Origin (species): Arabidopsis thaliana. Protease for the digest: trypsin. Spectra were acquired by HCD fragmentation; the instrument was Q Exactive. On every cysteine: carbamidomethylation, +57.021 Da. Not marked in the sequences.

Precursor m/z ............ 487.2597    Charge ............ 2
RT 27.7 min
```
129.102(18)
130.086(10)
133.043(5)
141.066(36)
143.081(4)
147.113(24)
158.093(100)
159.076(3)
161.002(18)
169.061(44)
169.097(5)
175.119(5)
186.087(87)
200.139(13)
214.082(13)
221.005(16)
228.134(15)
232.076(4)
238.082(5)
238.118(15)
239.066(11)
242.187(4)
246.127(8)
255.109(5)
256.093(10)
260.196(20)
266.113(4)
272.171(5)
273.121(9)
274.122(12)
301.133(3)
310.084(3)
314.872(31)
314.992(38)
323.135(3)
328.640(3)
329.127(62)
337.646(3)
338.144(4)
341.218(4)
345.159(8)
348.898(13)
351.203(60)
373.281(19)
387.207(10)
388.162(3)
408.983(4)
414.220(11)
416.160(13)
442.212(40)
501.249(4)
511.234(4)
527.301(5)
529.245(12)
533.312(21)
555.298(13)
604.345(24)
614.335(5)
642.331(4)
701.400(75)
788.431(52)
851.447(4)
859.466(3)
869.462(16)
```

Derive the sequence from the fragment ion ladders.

The uncharged mass of the precursor at m/z 487.2597 (2+) is 972.505 Da.

y ions in order from the C-terminus, measured from water plus a proton (19.018):
y1 147.113: +128.095 = K
y2 260.196: +113.083 = L/I
y3 373.281: +113.085 = L/I
y4 533.312: +160.031 = C(+57.02)
y5 604.345: +71.033 = A
y6 701.400: +97.055 = P
y7 788.431: +87.031 = S
y8 859.466: +71.035 = A
Subtracting the last y ion from MH+: 114.05 = N

b series read N-terminus first; origin at a proton (1.007):
b2 186.087: +185.080 = a gap, perhaps A + N, or G + Q
b3 273.121: +87.034 = S

This spectrum was matched to NASPACLLK, which has a computed mass of 972.506 Da. The mass differences alone cannot distinguish L from I.

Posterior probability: 0.99
Peak annotations: 147.11 [y1], 260.20 [y2], 373.28 [y3], 533.31 [y4], 604.35 [y5], 701.40 [y6], 351.20 [y6^2+], 788.43 [y7], 859.47 [y8], 186.09 [b2], 273.12 [b3], 129.10 [y1-H2O], 130.09 [y1-NH3], 242.19 [y2-H2O], 169.06 [b2-NH3], 255.11 [b3-H2O], 256.09 [b3-NH3], 158.09 [a2], 141.07 [int. AS-H2O], 159.08 [int. AS], 169.10 [int. PA], 232.08 [int. AC], 246.13 [int. CL-CO], 274.12 [int. CL], 329.13 [int. PAC], 345.16 [int. ACL], 387.21 [int. CLL], 416.16 [int. SPAC], 442.21 [int. PACL], 555.30 [int. PACLL], 133.04 [C(cam) immonium]